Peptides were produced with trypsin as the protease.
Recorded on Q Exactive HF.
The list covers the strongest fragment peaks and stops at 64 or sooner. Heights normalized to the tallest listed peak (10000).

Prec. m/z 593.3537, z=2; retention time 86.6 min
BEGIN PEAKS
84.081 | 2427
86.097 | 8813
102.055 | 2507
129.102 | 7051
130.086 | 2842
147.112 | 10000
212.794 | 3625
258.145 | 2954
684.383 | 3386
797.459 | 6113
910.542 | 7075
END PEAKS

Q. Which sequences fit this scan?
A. {"WRLVEILEK": 0.99}

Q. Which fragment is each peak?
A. imm K-NH3 (84.08), imm L/I (86.10), imm E (102.06), y(1)-H2O (129.10), y(1)-NH3 (130.09), y(1) (147.11), y(2)-H2O (258.15), b(5) (684.38), b(6) (797.46), b(7) (910.54)

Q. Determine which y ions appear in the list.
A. y1.

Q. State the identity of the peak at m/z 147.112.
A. You are looking at y(1) at m/z 147.112, which corresponds to the last residue (K), charge 1+.

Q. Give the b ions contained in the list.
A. b5, b6 and b7.

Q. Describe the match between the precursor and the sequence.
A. By calculation the m/z is 593.3531, which means an error of +0.9 ppm.